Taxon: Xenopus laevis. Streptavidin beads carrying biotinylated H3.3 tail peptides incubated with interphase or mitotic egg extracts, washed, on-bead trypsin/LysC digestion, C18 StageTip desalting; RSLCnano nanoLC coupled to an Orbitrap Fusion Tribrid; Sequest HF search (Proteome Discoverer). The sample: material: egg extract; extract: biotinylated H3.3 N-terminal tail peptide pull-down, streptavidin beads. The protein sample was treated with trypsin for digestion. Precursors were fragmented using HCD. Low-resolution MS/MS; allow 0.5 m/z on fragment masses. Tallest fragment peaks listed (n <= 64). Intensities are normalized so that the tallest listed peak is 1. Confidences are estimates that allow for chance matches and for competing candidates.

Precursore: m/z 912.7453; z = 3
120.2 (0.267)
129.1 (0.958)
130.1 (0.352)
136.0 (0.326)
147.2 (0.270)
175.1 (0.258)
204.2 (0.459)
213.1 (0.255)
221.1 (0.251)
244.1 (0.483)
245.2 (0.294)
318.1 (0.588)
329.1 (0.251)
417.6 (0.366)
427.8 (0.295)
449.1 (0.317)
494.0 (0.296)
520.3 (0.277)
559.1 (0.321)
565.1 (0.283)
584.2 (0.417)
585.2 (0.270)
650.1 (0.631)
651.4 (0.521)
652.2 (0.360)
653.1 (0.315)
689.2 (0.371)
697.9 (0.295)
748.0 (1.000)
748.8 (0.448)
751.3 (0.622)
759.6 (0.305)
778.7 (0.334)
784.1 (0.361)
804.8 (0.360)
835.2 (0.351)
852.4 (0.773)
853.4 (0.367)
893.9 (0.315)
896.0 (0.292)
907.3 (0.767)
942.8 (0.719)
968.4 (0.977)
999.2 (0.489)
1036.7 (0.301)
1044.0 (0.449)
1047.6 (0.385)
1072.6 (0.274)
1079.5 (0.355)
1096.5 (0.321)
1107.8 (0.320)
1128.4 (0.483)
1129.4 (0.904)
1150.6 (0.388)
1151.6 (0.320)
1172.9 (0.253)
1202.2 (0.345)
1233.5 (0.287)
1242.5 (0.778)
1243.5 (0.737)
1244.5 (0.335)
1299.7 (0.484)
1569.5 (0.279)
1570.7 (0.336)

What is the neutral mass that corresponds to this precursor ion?
2735.214 Da, i.e. (m/z − 1.00728) × 3.

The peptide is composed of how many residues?
Peptide length = 25 residues.

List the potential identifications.
SRGFGFVTFENPDDAKDAMMAMNGK
Assignment confidence: 99%
Other possibilities: n/a

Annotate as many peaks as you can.
147.2 y1, 204.2 y2, 318.1 y3, 449.1 y4, 520.3 y5, 651.4 y6, 853.4 y8, 968.4 y9, 1096.5 y10, 748.0 y14^2+, 804.8 y15^2+, 244.1 b2, 751.3 b7, 852.4 b8, 1128.4 b10, 565.1 b10^2+, 1242.5 b11, 1569.5 b14, 129.1 y1-H2O, 942.8 y17^2+ or b17^2+, 1243.5 b11 isotope, 1570.7 b14 isotope

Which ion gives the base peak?
m/z 748.0 corresponds to y14^2+, i.e. the last 14 residues (PDDAKDAMMAMNGK), charge 2+.

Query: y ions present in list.
y1, y2, y3, y4, y5, y6, y8, y9, y10, y14 and y15.

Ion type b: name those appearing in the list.
b2, b7, b8, b10, b11 and b14.